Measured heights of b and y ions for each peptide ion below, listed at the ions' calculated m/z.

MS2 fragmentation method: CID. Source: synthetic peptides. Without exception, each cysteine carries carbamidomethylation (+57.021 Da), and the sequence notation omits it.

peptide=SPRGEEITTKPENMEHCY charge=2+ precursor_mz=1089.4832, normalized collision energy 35
341.193 4 b3
342.112 5 y2
398.215 2 b4
479.171 21 y3
527.257 13 b5
598.817 1 b11++
604.247 1 y9++
608.213 4 y4
656.300 30 b6
663.338 1 b12++
705.295 1 y11++
720.360 1 b13++
739.254 17 y5
761.837 1 y12++
769.384 19 b7
826.358 3 y13++
850.401 3 b15++
853.297 22 y6
870.432 15 b8
918.931 10 b16++
919.390 57 y15++
971.479 16 b9
982.339 10 y7
1079.392 36 y8
1099.574 100 b10

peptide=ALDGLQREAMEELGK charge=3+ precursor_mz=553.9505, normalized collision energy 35
185.128 5 b2
204.134 1 y2
288.155 1 y5++
300.155 2 b3
317.218 1 y3
353.676 1 y6++
357.177 1 b4
377.714 1 b7++
389.194 1 y7++
442.235 4 b8++
446.261 1 y4
453.715 1 y8++
470.261 2 b5
477.754 7 b9++
531.766 5 y9++
543.274 2 b10++
575.304 4 y5
595.795 10 y10++
598.320 1 b6
607.795 1 b11++
652.337 3 y11++
672.317 1 b12++
680.848 14 y12++
706.344 8 y6
738.362 100 y13++
754.421 1 b7
757.369 1 b14++
777.381 3 y7
794.904 2 y14++
883.463 1 b8
906.424 1 y8
954.500 1 b9
1085.541 1 b10

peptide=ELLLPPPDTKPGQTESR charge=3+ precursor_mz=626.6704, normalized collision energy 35
243.134 1 b2
246.624 1 y4++
262.151 1 y2
339.164 1 y6++
356.218 6 b3
387.691 1 y7++
451.738 6 y8++
469.302 7 b4
492.241 1 y4
502.262 1 y9++
552.819 1 b10++
559.775 1 y10++
566.355 1 b5
608.302 2 y11++
620.300 1 y5
629.856 1 b12++
656.828 3 y12++
663.408 1 b6
677.321 1 y6
693.885 1 b13++
705.355 100 y13++
761.897 9 y14++
808.930 1 b15++
818.439 5 y15++
874.981 1 y16++
875.487 1 b8
902.469 1 y8
976.535 1 b9
1003.517 1 y9
1104.630 1 b10
1118.544 1 y10
1215.596 1 y11

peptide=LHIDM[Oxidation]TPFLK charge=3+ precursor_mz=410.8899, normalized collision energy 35
147.113 21 y1
182.621 1 b3++
204.136 1 y3++
240.134 2 b4++
251.150 49 b2
252.663 22 y4++
260.197 4 y2
303.186 3 y5++
313.652 16 b5++
364.176 100 b6++
364.234 100 b3
376.704 3 y6++
407.265 10 y3
479.261 10 b4
486.236 5 b8++
490.760 5 y8++
504.318 83 y4
542.778 31 b9++
559.289 3 y9++
605.366 9 y5
626.297 6 b5
727.344 7 b6
752.401 2 y6
971.466 1 b8

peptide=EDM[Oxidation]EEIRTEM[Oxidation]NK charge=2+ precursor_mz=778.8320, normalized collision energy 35
245.077 1 b2
261.156 3 y2
392.112 1 b3
397.695 1 y6++
408.191 9 y3
454.237 1 y7++
510.719 1 b8++
518.758 2 y8++
521.155 3 b4
537.234 2 y4
575.240 1 b9++
583.280 2 y9++
638.281 6 y5
648.758 3 b10++
650.197 7 b5
656.797 100 y10++
705.779 41 b11++
763.281 6 b6
794.383 15 y6
907.467 12 y7
919.383 8 b7
1020.430 4 b8
1036.509 7 y8
1149.473 16 b9
1165.552 5 y9
1296.508 6 b10
1410.551 5 b11
1427.614 1 y11

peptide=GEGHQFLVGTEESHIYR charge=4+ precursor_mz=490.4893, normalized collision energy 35
175.119 1 y1
187.071 3 b2
226.137 1 y3++
244.093 1 b3
255.109 1 b5++
294.666 1 y4++
328.643 2 b6++
338.182 2 y2
345.502 1 y8+++
364.509 2 y9+++
381.152 1 b4
385.185 32 b7++
397.532 19 y10+++
402.704 1 y6++
434.719 42 b8++
435.226 42 y11+++
451.266 1 y3
463.230 5 b9++
467.225 5 y7++
484.249 1 y12+++
503.564 1 b14+++
509.210 1 b5
513.754 1 b10++
517.749 12 y8++
526.935 1 y13+++
541.258 1 b15+++
546.259 100 y9++
572.622 1 y14+++
578.275 1 b11++
588.325 1 y4
591.629 18 y15+++
595.613 69 b16+++
595.794 69 y10++
634.643 1 y16+++
642.796 1 b12++
652.336 3 y11++
656.279 2 b6
675.357 1 y5
686.312 1 b13++
725.870 1 y12++
769.363 12 b7
789.899 1 y13++
804.400 1 y6
811.384 1 b15++
858.429 1 y14++
868.431 2 b8
892.916 1 b16++
925.453 1 b9
933.442 1 y7
1026.500 1 b10
1034.490 1 y8

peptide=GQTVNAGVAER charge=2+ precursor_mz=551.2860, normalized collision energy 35
175.119 6 y1
186.087 12 b2
266.148 1 y5++
287.135 15 b3
304.162 13 y2
375.199 43 y3
386.203 13 b4
408.222 4 y8++
458.746 20 y9++
474.267 11 y4
500.246 16 b5
522.775 5 y10++
531.289 69 y5
571.283 12 b6
602.326 61 y6
628.305 4 b7
716.369 100 y7
727.373 16 b8
798.410 6 b9
815.437 43 y8
916.485 58 y9
927.453 8 b10

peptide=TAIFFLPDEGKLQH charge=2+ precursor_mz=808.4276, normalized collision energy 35
284.135 1 y2
286.176 3 b3
397.219 2 y3
413.706 1 y7++
433.245 3 b4
462.233 3 y8++
518.775 3 y9++
525.314 1 y4
580.313 12 b5
582.336 4 y5
592.309 4 y10++
665.843 18 y11++
693.397 13 b6
711.378 7 y6
722.385 12 y12++
730.893 1 b13++
757.904 1 y13++
790.450 1 b7
826.405 2 y7
905.477 5 b8
923.458 100 y8
1034.519 2 b9
1036.542 24 y9
1091.541 1 b10
1183.611 14 y10
1219.636 1 b11
1330.679 5 y11
1332.720 3 b12
1443.763 1 y12
1460.778 12 b13

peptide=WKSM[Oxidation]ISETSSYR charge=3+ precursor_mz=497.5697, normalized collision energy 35
158.094 2 b2++
175.119 5 y1
201.610 20 b3++
213.111 2 y3++
256.627 6 y4++
275.128 1 b4++
307.151 26 y5++
315.182 15 b2
331.670 16 b5++
338.182 19 y2
371.672 5 y6++
375.186 79 b6++
402.214 2 b3
415.188 22 y7++
425.214 71 y3
439.707 50 b7++
471.730 23 y8++
490.231 30 b8++
512.246 88 y4
533.747 25 b9++
545.248 3 y9++
549.249 13 b4
577.263 12 b10++
588.764 17 y10++
613.294 100 y5
652.811 12 y11++
658.795 6 b11++
662.333 38 b5
742.337 60 y6
749.365 13 b6
829.369 13 y7
878.408 14 b7
942.453 1 y8
979.455 2 b8
1153.519 1 b10